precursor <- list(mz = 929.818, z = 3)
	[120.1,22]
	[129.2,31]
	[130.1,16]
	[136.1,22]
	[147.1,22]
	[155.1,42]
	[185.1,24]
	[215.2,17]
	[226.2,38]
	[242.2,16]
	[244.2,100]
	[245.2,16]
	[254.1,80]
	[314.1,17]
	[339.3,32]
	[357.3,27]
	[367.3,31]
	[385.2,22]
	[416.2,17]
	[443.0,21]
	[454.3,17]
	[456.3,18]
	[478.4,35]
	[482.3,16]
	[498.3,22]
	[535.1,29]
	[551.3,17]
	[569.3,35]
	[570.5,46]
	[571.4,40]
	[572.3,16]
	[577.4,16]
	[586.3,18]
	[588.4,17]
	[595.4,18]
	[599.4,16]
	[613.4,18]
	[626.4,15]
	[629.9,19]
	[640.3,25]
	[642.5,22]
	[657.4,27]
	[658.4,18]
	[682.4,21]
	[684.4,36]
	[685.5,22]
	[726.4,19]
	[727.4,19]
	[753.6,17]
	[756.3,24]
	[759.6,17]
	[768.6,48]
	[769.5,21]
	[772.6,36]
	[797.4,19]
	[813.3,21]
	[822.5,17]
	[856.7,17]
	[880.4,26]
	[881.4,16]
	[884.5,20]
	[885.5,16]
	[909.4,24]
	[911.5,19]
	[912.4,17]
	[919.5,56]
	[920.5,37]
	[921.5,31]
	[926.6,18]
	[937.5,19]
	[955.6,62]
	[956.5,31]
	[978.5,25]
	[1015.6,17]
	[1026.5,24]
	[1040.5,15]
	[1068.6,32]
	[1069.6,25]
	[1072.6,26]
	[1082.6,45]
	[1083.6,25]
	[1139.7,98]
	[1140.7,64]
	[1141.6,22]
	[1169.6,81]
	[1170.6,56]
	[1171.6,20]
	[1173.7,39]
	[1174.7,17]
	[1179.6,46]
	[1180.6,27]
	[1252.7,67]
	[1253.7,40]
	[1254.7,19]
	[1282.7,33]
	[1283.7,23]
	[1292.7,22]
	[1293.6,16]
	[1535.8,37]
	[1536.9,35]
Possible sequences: {"LDKVDPSEALAIPGVISYFDANDIPK": 0.50, "IDKVDPSEALAIPGVISYFDANDIPK": 0.50}
I/L variants: identical fragment masses.
Measured neutral mass: 2786.432 Da
What each peak is, assuming the first: y2 at 244.2, b11 at 1139.7, y10 at 1169.6, b12 at 1252.7, b11 13C at 1140.7, b9 at 955.6, y8 at 919.5, y10 13C at 1170.6, y14++ at 768.6, b11++ at 570.5, y9 at 1082.6, b12 13C at 1253.7, y2-H2O at 226.2, y14 at 1535.8, y8 13C at 920.5, y7 at 772.6, b9++ at 478.4, y14 13C at 1536.9, y11 at 1282.7, y3-H2O or b3-H2O at 339.3, b10 at 1068.6, b9 13C at 956.5, y1-H2O at 129.2, b10++ at 535.1, y6 at 657.4, y3 or b3 at 357.3, b10 13C at 1069.6, y9 13C at 1083.6, y6-NH3 or a6 at 640.3, y11 13C at 1283.7, F immonium at 120.1, y1 at 147.1, Y immonium at 136.1, b8++ at 443.0, b8 at 884.5, b9-H2O at 937.5, y5 at 586.3, b4 at 456.3, y4-H2O at 454.3, b15++ at 753.6, y14-H2O++ at 759.6

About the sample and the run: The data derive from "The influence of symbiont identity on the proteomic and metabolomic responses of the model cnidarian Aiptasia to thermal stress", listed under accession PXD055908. Biological source: Exaiptasia diaphana. Sample details: material: host tissue fraction (symbionts removed). Proteins were digested with trypsin. Fragmentation was carried out by HCD, with Orbitrap Fusion Lumos as the instrument. MS2 resolution: low (0.5 m/z tolerance).